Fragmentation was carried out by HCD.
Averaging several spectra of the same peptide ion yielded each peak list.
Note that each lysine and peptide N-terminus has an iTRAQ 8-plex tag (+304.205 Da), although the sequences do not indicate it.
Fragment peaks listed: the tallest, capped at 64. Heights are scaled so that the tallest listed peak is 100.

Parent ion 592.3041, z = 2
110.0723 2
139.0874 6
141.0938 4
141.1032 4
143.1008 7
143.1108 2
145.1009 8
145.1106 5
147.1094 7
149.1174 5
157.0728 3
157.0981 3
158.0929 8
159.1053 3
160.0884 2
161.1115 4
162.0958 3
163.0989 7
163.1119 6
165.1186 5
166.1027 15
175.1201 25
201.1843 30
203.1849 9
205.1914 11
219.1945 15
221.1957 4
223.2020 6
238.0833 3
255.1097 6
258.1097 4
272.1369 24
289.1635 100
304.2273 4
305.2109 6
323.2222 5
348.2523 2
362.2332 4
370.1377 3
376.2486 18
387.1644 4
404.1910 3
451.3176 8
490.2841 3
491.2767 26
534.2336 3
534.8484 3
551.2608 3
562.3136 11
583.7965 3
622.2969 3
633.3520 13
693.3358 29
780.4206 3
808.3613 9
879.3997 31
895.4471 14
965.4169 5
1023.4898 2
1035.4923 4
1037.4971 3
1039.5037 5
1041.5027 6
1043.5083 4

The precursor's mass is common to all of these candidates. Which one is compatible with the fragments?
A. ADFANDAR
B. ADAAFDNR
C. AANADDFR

ADAAFDNR, labeled B.

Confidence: near certain, 99%
Marked peaks: 158.09 [y1-NH3]; 175.12 [y1]; 258.11 [int. DAA]; 272.14 [y2-NH3]; 289.16 [y2]; 305.21 [intact tag]; 348.25 [a1]; 376.25 [b1]; 387.16 [y3-NH3]; 404.19 [y3]; 491.28 [b2]; 534.23 [y4-NH3]; 551.26 [y4]; 562.31 [b3]; 583.80 [precursor-NH3^2+]; 622.30 [y5]; 633.35 [b4]; 693.34 [y6]; 780.42 [b5]; 808.36 [y7]; 895.45 [b6]